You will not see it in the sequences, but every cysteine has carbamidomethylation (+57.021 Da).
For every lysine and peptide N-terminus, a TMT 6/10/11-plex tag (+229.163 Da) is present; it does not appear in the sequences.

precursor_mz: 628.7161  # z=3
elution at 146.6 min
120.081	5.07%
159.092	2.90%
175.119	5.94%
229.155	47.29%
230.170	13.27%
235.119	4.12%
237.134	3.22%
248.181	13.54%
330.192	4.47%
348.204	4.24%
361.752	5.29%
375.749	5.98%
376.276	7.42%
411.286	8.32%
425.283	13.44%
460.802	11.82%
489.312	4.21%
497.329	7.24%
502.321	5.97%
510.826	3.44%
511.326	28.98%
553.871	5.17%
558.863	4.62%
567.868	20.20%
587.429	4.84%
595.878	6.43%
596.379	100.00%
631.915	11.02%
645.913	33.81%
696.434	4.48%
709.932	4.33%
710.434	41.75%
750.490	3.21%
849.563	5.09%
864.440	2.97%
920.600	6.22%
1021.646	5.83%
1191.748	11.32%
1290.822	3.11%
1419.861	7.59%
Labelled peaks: b7++ 596.379, y2 229.155, b9++ 710.434, b8++ 645.913, b5++ 511.326, b6++ 567.868, b3++ 425.283, intact tag 230.170, b4++ 460.802, b7 1191.748, b9 1419.861, b4 920.600, b2++ 375.749, b5-H2O++ 502.321, b5 1021.646, b3 849.563, b1 587.429, b6-H2O++ 558.863, y3-H2O 348.204, int. HP 235.119, int. VH 237.134, b2 750.490, b8 1290.822
Match: KYVATLGVEVHPL - 99%
Modifications: only the fixed ones | Elemental formula: C83[13C]8H148N18[15N]2O22 | Precursor mass error: -1.1 ppm | Explained intensity: 79% | Cleavages seen: 10 of 12 | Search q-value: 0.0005 | Protein match: GTP-binding nuclear protein Ran (RAN, P62826) | Location: 38-50 | Measured neutral mass: 1883.126 Da | Residues whose order the peaks leave open: V10-H11, P12-L13

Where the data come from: The specimen is from Homo sapiens. Sample details: material: lung tissue; clinical group: never-smoker lung adenocarcinoma without EGFR or ALK alteration; extract: tryptic peptides, high-pH reversed-phase fraction, global proteome; fraction: 21. Proteolysis was carried out with trypsin. The fragmentation method was HCD, and the measurements were made on Q Exactive.